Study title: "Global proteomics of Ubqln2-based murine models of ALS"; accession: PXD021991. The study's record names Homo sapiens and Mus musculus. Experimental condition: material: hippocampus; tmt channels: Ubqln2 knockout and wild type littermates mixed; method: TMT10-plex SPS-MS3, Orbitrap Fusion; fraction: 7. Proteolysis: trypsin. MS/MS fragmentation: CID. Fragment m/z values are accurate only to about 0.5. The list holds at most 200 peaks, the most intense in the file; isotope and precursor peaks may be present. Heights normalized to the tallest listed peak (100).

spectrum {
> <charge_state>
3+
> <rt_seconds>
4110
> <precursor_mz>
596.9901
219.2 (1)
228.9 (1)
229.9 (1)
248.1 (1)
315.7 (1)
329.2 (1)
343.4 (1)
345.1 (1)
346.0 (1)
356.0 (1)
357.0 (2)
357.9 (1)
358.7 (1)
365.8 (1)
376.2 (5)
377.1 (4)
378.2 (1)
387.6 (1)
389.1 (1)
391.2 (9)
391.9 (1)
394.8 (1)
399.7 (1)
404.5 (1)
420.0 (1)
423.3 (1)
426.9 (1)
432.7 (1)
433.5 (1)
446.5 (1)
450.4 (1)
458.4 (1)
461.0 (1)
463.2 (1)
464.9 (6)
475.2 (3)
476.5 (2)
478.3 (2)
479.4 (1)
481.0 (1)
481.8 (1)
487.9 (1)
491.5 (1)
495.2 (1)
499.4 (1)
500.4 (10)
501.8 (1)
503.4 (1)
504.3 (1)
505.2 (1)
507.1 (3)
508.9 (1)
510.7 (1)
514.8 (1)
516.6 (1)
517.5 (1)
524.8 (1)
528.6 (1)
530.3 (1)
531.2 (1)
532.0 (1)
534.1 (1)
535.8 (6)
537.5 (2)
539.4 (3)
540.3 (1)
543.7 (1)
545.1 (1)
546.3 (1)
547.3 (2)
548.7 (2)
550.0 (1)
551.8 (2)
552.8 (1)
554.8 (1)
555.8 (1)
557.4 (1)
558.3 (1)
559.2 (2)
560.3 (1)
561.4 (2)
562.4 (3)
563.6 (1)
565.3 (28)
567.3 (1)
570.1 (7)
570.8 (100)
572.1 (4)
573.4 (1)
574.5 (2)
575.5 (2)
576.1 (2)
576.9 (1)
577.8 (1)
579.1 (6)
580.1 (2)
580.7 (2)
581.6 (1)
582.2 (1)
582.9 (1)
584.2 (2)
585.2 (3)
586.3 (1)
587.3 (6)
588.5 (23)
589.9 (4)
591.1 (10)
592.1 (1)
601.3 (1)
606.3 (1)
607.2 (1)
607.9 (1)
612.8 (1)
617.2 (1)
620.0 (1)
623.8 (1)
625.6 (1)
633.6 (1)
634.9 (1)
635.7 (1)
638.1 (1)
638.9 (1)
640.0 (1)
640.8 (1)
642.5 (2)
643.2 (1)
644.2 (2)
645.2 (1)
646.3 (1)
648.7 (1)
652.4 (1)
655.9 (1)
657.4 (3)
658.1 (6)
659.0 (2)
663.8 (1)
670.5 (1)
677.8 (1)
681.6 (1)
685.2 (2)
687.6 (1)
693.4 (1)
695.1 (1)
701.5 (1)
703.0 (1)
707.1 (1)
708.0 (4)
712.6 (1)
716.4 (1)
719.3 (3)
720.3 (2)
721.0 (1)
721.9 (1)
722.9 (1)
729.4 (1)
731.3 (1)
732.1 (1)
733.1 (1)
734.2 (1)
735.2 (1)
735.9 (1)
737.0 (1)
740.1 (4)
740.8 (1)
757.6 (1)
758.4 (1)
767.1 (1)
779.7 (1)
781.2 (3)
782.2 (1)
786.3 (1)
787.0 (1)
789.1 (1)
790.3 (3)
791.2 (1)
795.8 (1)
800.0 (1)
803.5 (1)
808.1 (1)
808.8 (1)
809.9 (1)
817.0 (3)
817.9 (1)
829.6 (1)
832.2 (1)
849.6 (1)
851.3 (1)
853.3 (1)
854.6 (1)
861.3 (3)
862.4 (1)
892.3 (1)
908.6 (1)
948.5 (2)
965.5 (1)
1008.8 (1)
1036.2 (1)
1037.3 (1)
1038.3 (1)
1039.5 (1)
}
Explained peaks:
  376.2 y1
  475.2 y2
  719.3 y4
  790.3 y5
  861.3 y6
  587.3 b3
  644.2 b4
  781.2 b5
  391.2 b5++
  500.4 b7++
  535.8 b8++
  565.3 y8-NH3++
  645.2 b4 iso1
  782.2 b5 iso1
  791.2 y5 iso1
  862.4 y6 iso1
Likeliest peptide: [TMT6plex]-VEEGHFAAEDVK[TMT6plex], secure
Theoretical neutral mass: 1787.9460 Da
Share of listed intensity explained: 19%
Cleavages seen: 8 of 11